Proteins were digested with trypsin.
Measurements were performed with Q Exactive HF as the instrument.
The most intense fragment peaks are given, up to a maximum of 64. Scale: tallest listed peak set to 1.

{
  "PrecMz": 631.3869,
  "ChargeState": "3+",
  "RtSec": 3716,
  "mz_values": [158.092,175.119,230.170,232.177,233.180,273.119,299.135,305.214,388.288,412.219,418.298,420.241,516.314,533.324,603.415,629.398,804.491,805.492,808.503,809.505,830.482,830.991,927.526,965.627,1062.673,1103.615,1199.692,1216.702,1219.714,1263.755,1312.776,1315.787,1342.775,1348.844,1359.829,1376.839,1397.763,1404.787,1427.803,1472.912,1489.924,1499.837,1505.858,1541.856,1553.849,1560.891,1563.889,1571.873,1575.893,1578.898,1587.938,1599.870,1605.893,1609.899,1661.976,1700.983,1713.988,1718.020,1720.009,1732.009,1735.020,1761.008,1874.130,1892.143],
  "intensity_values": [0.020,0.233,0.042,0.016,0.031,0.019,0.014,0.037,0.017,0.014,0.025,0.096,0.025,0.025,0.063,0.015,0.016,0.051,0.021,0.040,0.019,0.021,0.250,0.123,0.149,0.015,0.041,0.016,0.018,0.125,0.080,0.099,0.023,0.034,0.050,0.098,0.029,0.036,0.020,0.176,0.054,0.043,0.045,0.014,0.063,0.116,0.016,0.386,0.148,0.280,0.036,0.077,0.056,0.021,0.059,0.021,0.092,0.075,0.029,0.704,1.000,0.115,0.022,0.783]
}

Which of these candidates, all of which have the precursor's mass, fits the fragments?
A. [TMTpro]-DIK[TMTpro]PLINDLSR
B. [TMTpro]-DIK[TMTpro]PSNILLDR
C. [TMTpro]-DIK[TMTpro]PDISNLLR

Option B. A count of matched b and y ions gives 10 for A, 14 for B and 10 for C.

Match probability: 99%
Peaks accounted for: 1892.143 (precursor) | 927.526 (y_8) | 175.119 (y_1) | 1472.912 (y_10) | 1062.673 (b_4) | 1263.755 (b_6) | 965.627 (b_3) | 1376.839 (b_7) | 420.241 (b_1) | 1718.020 (b_10) | 1489.924 (b_8) | 1359.829 (y_9) | 305.214 (cleaved tag) | 1348.844 (a_7) | 533.324 (b_2) | 516.314 (y_4) | 158.092 (y_1-NH3) | 273.119 (y_2-NH3) | 629.398 (y_5) | 299.135 (int(PSN)) | 412.219 (int(PSNI))